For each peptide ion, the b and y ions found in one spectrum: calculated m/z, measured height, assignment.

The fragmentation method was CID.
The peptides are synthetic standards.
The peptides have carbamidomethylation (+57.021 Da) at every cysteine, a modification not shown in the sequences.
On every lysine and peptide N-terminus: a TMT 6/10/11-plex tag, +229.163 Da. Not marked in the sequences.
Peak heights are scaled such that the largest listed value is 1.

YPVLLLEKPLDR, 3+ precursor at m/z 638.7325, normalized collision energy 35
[290.146, 0.020] y2
[393.234, 0.470] b1
[429.274, 0.760] y5^2
[490.286, 0.020] b2
[493.795, 0.070] y6^2
[500.283, 0.330] y4
[550.337, 0.100] y7^2
[589.355, 0.150] b3
[606.879, 0.210] y8^2
[663.421, 0.090] y9^2
[702.439, 0.290] b4
[707.957, 0.570] b8^2
[712.956, 0.060] y10^2
[756.484, 0.030] b9^2
[761.482, 0.950] y11^2
[813.026, 0.080] b10^2
[815.523, 0.180] b5
[857.541, 0.120] y5
[870.539, 1.000] b11^2
[928.607, 0.080] b6
[986.583, 0.110] y6
[1057.650, 0.220] b7
[1099.667, 0.070] y7
[1212.751, 0.040] y8
[1325.835, 0.020] y9
[1511.960, 0.010] b9

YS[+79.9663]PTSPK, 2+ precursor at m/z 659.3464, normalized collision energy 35
[376.276, 0.070] y1
[393.234, 0.080] b1
[463.233, 0.170] y6^2
[473.328, 0.320] y2
[560.361, 0.260] y3
[661.408, 0.010] y4
[758.461, 1.000] y5
[845.364, 0.010] b5
[942.417, 0.010] b6

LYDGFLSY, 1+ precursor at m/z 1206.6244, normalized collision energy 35
[343.254, 0.030] b1
[506.318, 0.120] b2
[621.345, 1.000] b3
[678.366, 0.190] b4
[825.434, 0.710] b5
[864.377, 0.020] y7
[938.518, 0.740] b6
[1025.551, 0.510] b7

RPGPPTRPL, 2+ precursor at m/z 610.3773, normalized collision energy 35
[229.155, 0.040] y2
[369.219, 0.060] y7^2
[385.256, 0.030] y3
[386.271, 0.390] b1
[417.745, 0.010] y8^2
[418.253, 0.020] b6^2
[483.324, 0.010] b2
[496.304, 0.470] b7^2
[540.346, 0.030] b3
[544.830, 0.190] b8^2
[680.409, 0.050] y6
[737.430, 0.020] y7
[834.483, 1.000] y8
[835.499, 0.430] b6
[991.600, 0.020] b7

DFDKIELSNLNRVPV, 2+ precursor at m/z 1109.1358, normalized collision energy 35
[345.197, 0.040] b1
[470.309, 0.020] y4
[492.266, 0.030] b2
[584.352, 0.030] y5
[607.292, 0.320] b3
[660.384, 0.020] b7^2
[697.436, 0.030] y6
[703.900, 0.020] b8^2
[760.922, 0.050] b9^2
[805.993, 0.910] y12^2
[811.478, 0.050] y7
[817.464, 0.070] b10^2
[863.507, 0.040] y13^2
[874.485, 0.100] b11^2
[898.510, 0.120] y8
[937.041, 1.000] y14^2
[952.536, 0.520] b12^2
[964.550, 0.130] b4
[1002.070, 0.770] b13^2
[1011.595, 0.290] y9
[1050.596, 0.150] b14^2
[1077.635, 0.240] b5
[1140.637, 0.140] y10
[1206.677, 0.240] b6
[1253.721, 0.090] y11
[1319.761, 0.090] b7
[1406.793, 0.030] b8
[1520.836, 0.050] b9
[1610.979, 0.240] y12
[1633.920, 0.030] b10
[1726.006, 0.020] y13
[1747.963, 0.030] b11
[1873.074, 0.040] y14

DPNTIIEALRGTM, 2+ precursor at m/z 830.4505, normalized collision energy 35
[345.197, 0.380] b1
[442.250, 0.020] b2
[464.229, 0.020] y4
[556.293, 0.020] b3
[577.313, 0.020] y5
[648.350, 0.220] y6
[657.341, 0.070] b4
[676.890, 0.190] b10^2
[705.401, 0.020] b11^2
[755.925, 0.090] b12^2
[770.425, 0.150] b5
[777.392, 0.070] y7
[883.509, 0.110] b6
[890.476, 0.140] y8
[1003.560, 0.080] y9
[1012.551, 0.210] b7
[1083.588, 0.090] b8
[1104.608, 0.050] y10
[1196.672, 0.050] b9
[1218.651, 0.020] y11
[1315.704, 1.000] y12

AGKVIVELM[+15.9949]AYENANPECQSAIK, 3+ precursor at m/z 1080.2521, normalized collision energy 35
[358.229, 0.020] b2
[376.276, 0.230] y1
[407.781, 0.020] b4^2
[464.323, 0.030] b5^2
[489.360, 0.090] y2
[513.857, 0.020] b6^2
[560.397, 0.070] y3
[578.379, 0.060] b7^2
[581.310, 0.080] y8^2
[634.921, 0.060] b8^2
[638.332, 0.030] y9^2
[647.429, 0.130] y4
[673.850, 0.030] y10^2
[708.438, 0.120] b9^2
[715.487, 0.030] b3
[730.872, 0.020] y11^2
[743.957, 0.170] b10^2
[775.488, 0.060] y5
[795.393, 0.100] y12^2
[814.555, 0.030] b4
[825.489, 0.090] b11^2
[876.925, 0.040] y13^2
[890.010, 0.300] b12^2
[912.443, 0.020] y14^2
[927.639, 0.050] b5
[935.518, 0.120] y6
[947.031, 0.230] b13^2
[982.550, 0.530] b14^2
[985.961, 0.070] y15^2
[1026.708, 0.300] b6
[1039.571, 1.000] b15^2
[1042.503, 0.110] y16^2
[1064.561, 0.080] y7
[1152.619, 0.040] b17^2
[1155.750, 0.040] b7
[1156.559, 0.040] y18^2
[1161.614, 0.720] y8
[1213.101, 0.010] y19^2
[1232.634, 0.060] b18^2
[1262.635, 0.010] y20^2
[1268.834, 0.030] b8
[1275.656, 0.290] y9
[1296.664, 0.170] b19^2
[1340.180, 0.050] b20^2
[1346.694, 0.080] y10
[1375.698, 0.160] b21^2
[1415.870, 0.050] b9
[1432.240, 0.420] b22^2
[1441.264, 0.020] y21^2
[1460.736, 0.120] y11
[1486.907, 0.050] b10
[1589.779, 0.070] y12
[1649.970, 0.040] b11
[1752.842, 0.020] y13
[1779.013, 0.030] b12
[1823.880, 0.020] y14
[1964.093, 0.020] b14

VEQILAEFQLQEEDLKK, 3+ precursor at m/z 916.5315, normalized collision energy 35
[329.239, 0.141] b1
[367.270, 0.047] y2^2
[376.276, 0.281] y1
[423.812, 1.000] y3^2
[458.281, 0.297] b2
[481.326, 0.172] y4^2
[545.847, 0.203] y5^2
[586.340, 0.516] b3
[610.369, 0.156] y6^2
[674.398, 0.188] y7^2
[699.424, 0.688] b4
[730.940, 0.219] y8^2
[733.534, 0.266] y2
[794.969, 0.109] y9^2
[812.508, 0.656] b5
[846.618, 0.328] y3
[868.503, 0.312] y10^2
[883.545, 0.641] b6
[933.025, 0.109] y11^2
[961.645, 0.234] y4
[968.543, 0.312] y12^2
[1012.588, 0.688] b7
[1025.085, 0.672] y13^2
[1081.627, 0.281] y14^2
[1090.687, 0.281] y5
[1145.657, 0.375] y15^2
[1159.656, 0.219] b8
[1186.659, 0.281] b16^2
[1210.178, 0.641] y16^2
[1219.730, 0.328] y6
[1287.715, 0.609] b9
[1347.788, 0.156] y7
[1400.799, 0.156] b10
[1460.872, 0.156] y8
[1528.857, 0.062] b11
[1588.931, 0.047] y9
[1657.900, 0.062] b12
[1736.000, 0.047] y10
[1786.943, 0.062] b13
[1865.042, 0.016] y11
[1901.969, 0.203] b14
[1936.079, 0.016] y12

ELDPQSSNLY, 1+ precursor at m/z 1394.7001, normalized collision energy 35
[472.297, 0.050] b2
[587.324, 1.000] b3
[684.377, 0.010] b4
[808.384, 0.220] y7
[812.435, 0.110] b5
[899.467, 0.070] b6
[923.411, 0.010] y8
[986.499, 0.070] b7
[1036.495, 0.010] y9
[1100.542, 0.290] b8
[1213.626, 0.480] b9

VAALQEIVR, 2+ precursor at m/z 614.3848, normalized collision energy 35
[175.119, 0.040] y1
[274.187, 0.020] y2
[329.239, 0.260] b1
[387.271, 0.280] y3
[400.276, 0.160] b2
[471.313, 0.310] b3
[516.314, 0.060] y4
[584.397, 0.310] b4
[644.373, 0.080] y5
[712.456, 0.210] b5
[757.457, 0.180] y6
[828.494, 0.280] y7
[841.498, 0.800] b6
[899.531, 1.000] y8
[954.582, 0.380] b7
[1053.651, 0.260] b8

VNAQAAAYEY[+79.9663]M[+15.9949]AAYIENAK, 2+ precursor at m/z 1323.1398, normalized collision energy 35
[376.276, 0.090] y1
[443.282, 0.160] b2
[447.313, 0.130] y2
[514.319, 0.260] b3
[561.356, 0.400] y3
[642.377, 0.590] b4
[690.398, 0.540] y4
[713.414, 0.710] b5
[784.451, 0.920] b6
[803.482, 0.590] y5
[814.367, 0.020] y11^2
[855.489, 1.000] b7
[931.418, 0.020] y13^2
[966.546, 0.730] y6
[1002.455, 0.050] y15^2
[1018.552, 0.550] b8
[1037.583, 0.420] y7
[1102.003, 0.030] y17^2
[1108.620, 0.340] y8
[1147.594, 0.570] b9
[1159.024, 0.040] y18^2
[1255.655, 0.230] y9
[1390.624, 0.240] b10
[1498.685, 0.300] y10
[1537.660, 0.160] b11
[1608.697, 0.170] b12
[1627.728, 0.070] y11
[1679.734, 0.300] b13
[1790.791, 0.410] y12
[1842.797, 0.240] b14
[1861.828, 0.320] y13
[1932.865, 0.300] y14
[1955.881, 0.230] b15